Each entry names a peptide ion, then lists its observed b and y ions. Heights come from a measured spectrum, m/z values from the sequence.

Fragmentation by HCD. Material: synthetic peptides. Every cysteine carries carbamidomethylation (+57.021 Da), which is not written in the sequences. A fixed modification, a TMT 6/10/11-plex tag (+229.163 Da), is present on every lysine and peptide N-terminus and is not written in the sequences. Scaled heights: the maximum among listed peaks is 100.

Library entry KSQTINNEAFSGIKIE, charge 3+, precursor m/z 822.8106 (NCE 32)
148.060 3 y1
261.145 3 y2
294.218 5 b1++
337.734 3 b2++
401.763 16 b3++
452.287 46 b4++
508.829 27 b5++
565.850 41 b6++
587.428 11 b1
618.402 32 y3
622.872 54 b7++
687.393 100 b8++
722.912 89 b9++
731.486 8 y4
788.508 32 y5
796.446 27 b10++
802.519 5 b3
839.962 16 b11++
868.473 11 b12++
875.540 54 y6
903.566 11 b4
925.015 5 b13++
1016.650 8 b5
1022.608 35 y7
1093.646 24 y8
1130.693 3 b6
1222.688 5 y9
1336.731 3 y10
1450.774 5 y11

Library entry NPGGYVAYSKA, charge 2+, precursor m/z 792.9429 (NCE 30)
344.213 100 b1
748.419 14 b10++
768.445 14 y5
1241.673 43 y10

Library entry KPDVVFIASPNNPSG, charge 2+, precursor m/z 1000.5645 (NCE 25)
260.124 33 y3
374.167 12 y4
488.210 1 y5
585.263 77 y6
587.428 19 b1
629.402 17 b7++
664.921 25 b8++
672.295 41 y7
708.437 43 b9++
743.332 13 y8
799.508 16 b3
813.985 18 b11++
856.416 4 y9
871.006 100 b12++
898.576 5 b4
919.532 7 b13++
963.048 12 b14++
997.645 15 b5
1003.484 4 y10
1144.713 13 b6
1257.797 25 b7
1328.834 39 b8
1413.701 2 y14
1415.866 42 b9
1626.962 4 b11
1741.005 6 b12

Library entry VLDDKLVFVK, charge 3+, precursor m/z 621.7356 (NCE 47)
329.239 91 b1
376.276 100 y1
442.323 34 b2
475.344 45 y2
515.321 35 b5++
557.350 72 b3
571.863 36 b6++
596.415 20 y6++
621.397 26 b7++
622.413 79 y3
653.929 8 y7++
672.377 85 b4
694.931 7 b8++
721.481 31 y4
767.984 5 y9++
834.565 11 y5
1142.719 3 b6

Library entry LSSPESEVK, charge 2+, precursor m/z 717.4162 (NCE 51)
343.254 100 b1
376.276 49 y1
430.286 76 b2
475.344 22 y2
517.318 32 b3
604.387 5 y3
691.419 8 y4
743.414 14 b5
820.461 2 y5
830.446 5 b6
917.514 3 y6
959.488 3 b7

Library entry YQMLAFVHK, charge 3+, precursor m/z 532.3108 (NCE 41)
257.171 71 y2++
306.705 5 y3++
376.276 99 y1
380.239 1 y4++
393.234 21 b1
513.335 94 y2
521.292 86 b2
612.403 20 y3
652.333 100 b3
759.471 9 y4
765.417 73 b4
830.509 7 y5
836.454 77 b5
943.593 2 y6
983.522 16 b6
1082.591 2 b7

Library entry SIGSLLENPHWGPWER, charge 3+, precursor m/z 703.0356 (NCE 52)
175.119 31 y1
304.162 4 y2
317.202 40 b1
430.286 19 b2
487.308 42 b3
490.241 2 y3
574.340 100 b4
587.294 7 y4
644.315 21 y5
687.424 48 b5
800.508 14 b6
830.394 18 y6
929.551 7 b7
967.453 3 y7
1043.593 3 b8
1064.506 3 y8

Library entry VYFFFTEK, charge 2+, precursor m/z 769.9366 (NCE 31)
329.239 100 b1
376.276 57 y1
492.302 59 b2
505.318 16 y2
606.366 41 y3
639.370 47 b3
753.434 45 y4
786.439 39 b4
900.503 52 y5
933.507 23 b5
1034.555 13 b6
1047.571 46 y6
1163.597 16 b7
1210.635 87 y7

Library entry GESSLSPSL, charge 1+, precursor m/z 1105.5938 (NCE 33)
219.134 1 y2
287.192 5 b1
316.187 9 y3
403.219 4 y4
416.234 19 b2
503.266 16 b3
590.298 52 b4
703.382 66 b5
790.414 100 b6
887.467 2 b7
974.499 8 b8

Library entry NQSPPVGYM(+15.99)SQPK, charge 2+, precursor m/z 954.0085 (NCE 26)
344.213 13 b1
376.276 3 y1
472.272 29 b2
473.328 99 y2
559.304 100 b3
601.387 7 y3
626.334 3 y9++
656.357 3 b4
674.860 44 y10++
688.419 12 y4
718.376 4 y11++
835.455 7 y5
852.478 28 b6
909.499 9 b7
998.518 5 y6
1055.539 22 y7
1072.562 10 b8
1154.608 2 y8
1219.598 5 b9
1251.661 9 y9
1306.630 5 b10
1348.713 52 y10
1434.688 37 b11
1563.804 3 y12

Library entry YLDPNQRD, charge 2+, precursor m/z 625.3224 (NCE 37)
290.146 2 y2
393.234 12 b1
418.204 1 y3
506.318 8 b2
558.804 3 b7++
621.345 90 b3
629.300 100 y5
718.397 1 b4
744.327 2 y6
832.440 3 b5
857.411 2 y7
960.499 1 b6

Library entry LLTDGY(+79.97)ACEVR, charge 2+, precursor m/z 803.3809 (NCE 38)
175.119 78 y1
274.187 76 y2
343.254 100 b1
403.230 9 y3
456.338 45 b2
557.386 19 b3
563.261 5 y4
634.298 6 y5
672.413 69 b4
729.434 24 b5
934.349 73 y7
972.464 22 b6
1043.501 16 b7
1049.376 11 y8
1150.423 20 y9
1203.532 9 b8
1263.508 23 y10
1332.574 11 b9
1431.643 11 b10

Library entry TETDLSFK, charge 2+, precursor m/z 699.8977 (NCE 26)
331.218 14 b1
376.276 19 y1
460.260 30 b2
523.344 11 y2
561.308 11 b3
610.376 18 y3
676.335 100 b4
723.460 95 y4
789.419 18 b5
838.487 11 y5
876.451 13 b6
939.535 24 y6
1023.520 10 b7

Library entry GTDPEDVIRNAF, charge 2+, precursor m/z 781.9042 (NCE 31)
287.192 2 b1
388.239 3 b2
503.266 100 b3
507.267 3 y4
606.825 11 b9++
620.352 2 y5
663.846 7 b10++
699.365 8 b11++
719.420 31 y6
729.362 5 b5
834.447 6 y7
844.389 30 b6
943.457 8 b7
1056.541 4 b8
1060.542 58 y9
1175.569 2 y10